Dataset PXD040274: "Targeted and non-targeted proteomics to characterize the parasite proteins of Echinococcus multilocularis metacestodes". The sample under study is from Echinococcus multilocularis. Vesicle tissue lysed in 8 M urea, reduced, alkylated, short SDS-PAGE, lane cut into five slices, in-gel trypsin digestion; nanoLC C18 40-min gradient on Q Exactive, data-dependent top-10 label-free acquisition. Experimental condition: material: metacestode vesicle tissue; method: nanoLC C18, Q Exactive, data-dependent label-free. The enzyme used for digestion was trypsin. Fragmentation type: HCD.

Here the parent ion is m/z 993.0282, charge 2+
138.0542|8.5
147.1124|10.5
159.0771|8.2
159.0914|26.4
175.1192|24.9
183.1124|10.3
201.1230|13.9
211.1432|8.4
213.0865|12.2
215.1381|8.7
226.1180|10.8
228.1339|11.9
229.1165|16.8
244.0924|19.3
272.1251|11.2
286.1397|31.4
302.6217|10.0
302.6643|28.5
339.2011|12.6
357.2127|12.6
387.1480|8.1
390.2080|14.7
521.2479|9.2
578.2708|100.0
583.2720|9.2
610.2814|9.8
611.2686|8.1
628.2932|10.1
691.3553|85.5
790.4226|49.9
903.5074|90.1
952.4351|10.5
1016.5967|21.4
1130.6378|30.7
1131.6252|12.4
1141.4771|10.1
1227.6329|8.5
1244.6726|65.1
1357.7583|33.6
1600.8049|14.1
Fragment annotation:
175.1192: y1
390.2080: y3
521.2479: y4
578.2708: y5
691.3553: y6
790.4226: y7
903.5074: y8
1016.5967: y9
1130.6378: y10
1244.6726: y11
1357.7583: y12
229.1165: b2
286.1397: b3
628.2932: b6
610.2814: b6-H2O
611.2686: b6-NH3
952.4351: b9-NH3
201.1230: a2
228.1339: int. LN
244.0924: int. DQ
272.1251: int. DGV
387.1480: int. DGVD
Candidates, best first:
- LDGVDQLNNILVIGMTNR, 0.99
Modifications: none | Molecular formula: C84H145N25O28S | Matched intensity: 75% | Backbone bonds with an ion: 13 of 17 | Protein match: Vesicle-fusing ATPase (EmuJ_000338600, A0A068XVN1) | Protein positions: 339-356 | Measured neutral mass: 1984.042 Da